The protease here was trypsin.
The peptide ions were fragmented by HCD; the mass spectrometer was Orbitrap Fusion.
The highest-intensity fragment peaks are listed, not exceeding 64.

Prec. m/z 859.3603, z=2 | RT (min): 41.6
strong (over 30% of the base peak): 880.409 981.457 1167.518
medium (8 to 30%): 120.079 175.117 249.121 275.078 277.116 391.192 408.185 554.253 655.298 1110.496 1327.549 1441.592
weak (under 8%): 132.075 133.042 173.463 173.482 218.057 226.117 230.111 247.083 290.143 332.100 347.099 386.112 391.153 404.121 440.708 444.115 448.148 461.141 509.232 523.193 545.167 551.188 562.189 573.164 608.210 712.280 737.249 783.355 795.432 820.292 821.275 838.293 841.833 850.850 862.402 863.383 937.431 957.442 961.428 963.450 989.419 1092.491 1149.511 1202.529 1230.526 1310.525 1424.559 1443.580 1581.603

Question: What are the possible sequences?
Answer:
  FENC[+57.0215]GETPQTYTDR (prob. 99%)

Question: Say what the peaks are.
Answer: 175.12: y1 | 290.14: y2 | 391.19: y3 | 554.25: y4 | 655.30: y5 | 783.36: y6 | 880.41: y7 | 440.71: y7++ | 981.46: y8 | 1110.50: y9 | 1167.52: y10 | 1327.55: y11 | 1441.59: y12 | 277.12: b2 | 551.19: b4 | 608.21: b5 | 737.25: b6 | 838.29: b7 | 862.40: y7-H2O | 863.38: y7-NH3 | 963.45: y8-H2O | 1092.49: y9-H2O | 1149.51: y10-H2O | 1310.53: y11-NH3 | 1424.56: y12-NH3 | 820.29: b7-H2O | 821.28: b7-NH3 | 249.12: a2 | 523.19: a4 | 218.06: int(C[+57.0215]G) | 226.12: int(PQ) | 230.11: int(QT) | 247.08: int(NC[+57.0215]-CO) | 275.08: int(NC[+57.0215]) | 332.10: int(NC[+57.0215]G) | 347.10: int(C[+57.0215]GE) | 386.11: int(ENC[+57.0215]-H2O) | 404.12: int(ENC[+57.0215]) | 448.15: int(C[+57.0215]GET) | 461.14: int(ENC[+57.0215]G) | 120.08: imm F | 133.04: imm C(cam)

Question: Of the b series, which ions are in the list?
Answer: b2, b4, b5, b6 and b7.

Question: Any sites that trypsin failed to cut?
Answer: None.